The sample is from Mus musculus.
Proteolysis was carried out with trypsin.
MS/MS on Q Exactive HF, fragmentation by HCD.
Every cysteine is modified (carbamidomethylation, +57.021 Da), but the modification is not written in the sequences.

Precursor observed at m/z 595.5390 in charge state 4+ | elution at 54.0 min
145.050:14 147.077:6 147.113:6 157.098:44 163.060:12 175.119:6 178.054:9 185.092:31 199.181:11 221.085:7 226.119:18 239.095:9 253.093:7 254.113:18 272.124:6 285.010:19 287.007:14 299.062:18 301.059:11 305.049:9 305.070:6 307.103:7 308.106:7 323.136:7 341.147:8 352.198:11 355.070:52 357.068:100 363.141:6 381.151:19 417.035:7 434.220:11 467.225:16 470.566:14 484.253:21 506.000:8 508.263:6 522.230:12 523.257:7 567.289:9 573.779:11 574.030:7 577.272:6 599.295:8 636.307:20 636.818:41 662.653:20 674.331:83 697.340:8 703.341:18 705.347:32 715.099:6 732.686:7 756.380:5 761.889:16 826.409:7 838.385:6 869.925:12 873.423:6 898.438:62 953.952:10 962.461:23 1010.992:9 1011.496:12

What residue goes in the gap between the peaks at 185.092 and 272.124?
Gap of 87.032 observed, consistent with residue mass 87.032 for serine (S).

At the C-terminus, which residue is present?
R = arginine.

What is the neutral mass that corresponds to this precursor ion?
Mass (neutral) 2378.127 Da, computed as (m/z − 1.00728) × 4.

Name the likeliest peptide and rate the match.
SPSSPQGSELHGWRPQVDCVR - very strong

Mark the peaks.
m/z 175.12: y1
m/z 434.22: y3
m/z 873.42: y7
m/z 636.82: y10^2+
m/z 705.35: y11^2+
m/z 470.57: y11^3+
m/z 761.89: y12^2+
m/z 508.26: y12^3+
m/z 826.41: y13^2+
m/z 869.93: y14^2+
m/z 898.44: y15^2+
m/z 599.30: y15^3+
m/z 962.46: y16^2+
m/z 1010.99: y17^2+
m/z 674.33: y17^3+
m/z 703.34: y18^3+
m/z 573.78: y20^4+
m/z 185.09: b2
m/z 272.12: b3
m/z 953.95: y16-NH3^2+
m/z 254.11: b3-H2O
m/z 341.15: b4-H2O
m/z 157.10: a2
m/z 226.12: PQ internal
m/z 467.23: SELH internal
m/z 574.03: y20^4+ 13C
m/z 1011.50: y17^2+ 13C